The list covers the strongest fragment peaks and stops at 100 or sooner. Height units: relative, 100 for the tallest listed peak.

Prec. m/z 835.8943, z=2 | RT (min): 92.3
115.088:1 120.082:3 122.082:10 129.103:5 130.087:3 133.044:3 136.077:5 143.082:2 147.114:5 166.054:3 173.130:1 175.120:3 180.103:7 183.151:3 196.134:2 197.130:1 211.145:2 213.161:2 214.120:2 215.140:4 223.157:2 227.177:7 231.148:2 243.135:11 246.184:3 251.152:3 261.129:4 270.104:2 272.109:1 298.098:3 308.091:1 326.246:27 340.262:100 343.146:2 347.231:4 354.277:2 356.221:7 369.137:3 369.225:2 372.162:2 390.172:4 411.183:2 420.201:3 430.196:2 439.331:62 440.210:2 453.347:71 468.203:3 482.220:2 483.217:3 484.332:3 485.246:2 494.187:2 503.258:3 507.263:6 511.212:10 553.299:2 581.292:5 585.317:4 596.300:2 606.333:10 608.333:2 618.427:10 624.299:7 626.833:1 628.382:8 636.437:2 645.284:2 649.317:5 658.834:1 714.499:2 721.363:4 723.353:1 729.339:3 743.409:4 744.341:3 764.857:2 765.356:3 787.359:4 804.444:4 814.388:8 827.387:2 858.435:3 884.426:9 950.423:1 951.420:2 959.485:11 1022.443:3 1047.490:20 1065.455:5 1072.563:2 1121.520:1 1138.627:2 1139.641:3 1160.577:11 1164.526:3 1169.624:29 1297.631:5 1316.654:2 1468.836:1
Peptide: (carb)-VAC(cam)HLYYDVC(cam)TVK 85%
Elemental formula: C73H111N19O22S2; Monoisotopic mass: 1669.7592 Da; Bonds covered: 12 of 12; Measured neutral mass: 1669.774 Da
Peak assignments: 115.088 a1; 129.103 y1-H2O; 130.087 y1-NH3; 133.044 immonium C(cam); 136.077 immonium Y; 143.082 b1; 147.114 y1; 214.120 b2; 246.184 y2; 347.231 y3; 369.137 internal AC(cam)H; 411.183 internal C(cam)HL; 482.220 internal AC(cam)HL; 483.217 a4; 507.263 y4; 511.212 b4; 596.300 a5; 606.333 y5; 624.299 b5; 649.317 y10^2; 721.363 y6; 729.339 y11^2; 764.857 y12^2; 765.356 y12^2 13C; 787.359 b6; 827.387 precursor-NH3^2; 884.426 y7; 950.423 b7; 1047.490 y8; 1065.455 b8; 1160.577 y9; 1164.526 b9; 1297.631 y10

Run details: The study covers Ixodes scapularis and Oryctolagus cuniculus. The sample: extract: urea protein extract, trypsin digest. Digestion: trypsin. Acquisition instrument: Q Exactive HF.